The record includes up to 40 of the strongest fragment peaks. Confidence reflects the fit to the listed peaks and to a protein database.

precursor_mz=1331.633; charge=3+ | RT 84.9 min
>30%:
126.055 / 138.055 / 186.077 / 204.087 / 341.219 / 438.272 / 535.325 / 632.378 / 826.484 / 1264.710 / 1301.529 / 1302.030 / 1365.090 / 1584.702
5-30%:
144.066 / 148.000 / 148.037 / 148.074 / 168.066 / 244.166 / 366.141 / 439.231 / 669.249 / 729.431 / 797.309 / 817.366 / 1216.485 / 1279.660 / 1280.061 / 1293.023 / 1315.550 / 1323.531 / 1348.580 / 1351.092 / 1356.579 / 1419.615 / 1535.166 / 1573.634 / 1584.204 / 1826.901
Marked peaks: none
Ranking: unassigned

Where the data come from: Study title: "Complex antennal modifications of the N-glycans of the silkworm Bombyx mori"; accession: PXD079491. Sample species: Bombyx mori. Sample details: extract: HILIC glycopeptide enrichment, trypsin in-solution digest. The digesting enzyme was trypsin. Mass spectrometer: Q Exactive HF. Fragmentation method: HCD.